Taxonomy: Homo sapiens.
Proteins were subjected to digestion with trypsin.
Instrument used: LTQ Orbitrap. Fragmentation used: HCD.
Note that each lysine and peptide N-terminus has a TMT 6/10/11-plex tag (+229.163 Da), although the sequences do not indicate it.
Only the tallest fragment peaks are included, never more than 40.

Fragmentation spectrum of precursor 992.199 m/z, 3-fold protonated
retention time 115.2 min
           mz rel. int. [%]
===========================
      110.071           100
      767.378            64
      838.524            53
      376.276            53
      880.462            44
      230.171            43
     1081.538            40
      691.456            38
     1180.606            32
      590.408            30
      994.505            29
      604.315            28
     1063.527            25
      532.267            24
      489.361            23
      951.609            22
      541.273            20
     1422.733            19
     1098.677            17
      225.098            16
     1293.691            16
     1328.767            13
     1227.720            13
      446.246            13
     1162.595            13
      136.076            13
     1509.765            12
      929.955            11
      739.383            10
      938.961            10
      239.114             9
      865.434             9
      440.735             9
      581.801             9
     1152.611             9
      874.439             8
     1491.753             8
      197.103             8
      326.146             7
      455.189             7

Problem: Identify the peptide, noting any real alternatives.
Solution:
#1 SEGTYLNSVIESHTEFIFTTIK	0.99

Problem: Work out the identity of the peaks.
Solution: 110.071 -> Imm-H, 136.076 -> Imm-Y, 197.103 -> int(SH-CO), 225.098 -> int(SH), 230.171 -> tag ion, 239.114 -> int(HT), 326.146 -> int(SHT), 376.276 -> y1, 446.246 -> b2, 455.189 -> int(ESHT), 489.361 -> y2, 590.408 -> y3, 604.315 -> b4, 691.456 -> y4, 739.383 -> a5, 767.378 -> b5, 838.524 -> y5, 865.434 -> b14-H2O^2+, 874.439 -> b14^2+, 880.462 -> b6, 929.955 -> b15-H2O^2+, 938.961 -> b15^2+, 951.609 -> y6, 994.505 -> b7, 1063.527 -> b8-H2O, 1081.538 -> b8, 1098.677 -> y7, 1152.611 -> a9, 1162.595 -> b9-H2O, 1180.606 -> b9, 1227.720 -> y8, 1293.691 -> b10, 1328.767 -> y9, 1422.733 -> b11, 1491.753 -> b12-H2O, 1509.765 -> b12

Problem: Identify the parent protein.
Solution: Isoleucine--tRNA ligase, cytoplasmic (IARS1, P41252), residues 1017 to 1038.

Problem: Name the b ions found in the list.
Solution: b2, b4, b5, b6, b7, b8, b9, b10, b11, b12, b14 and b15.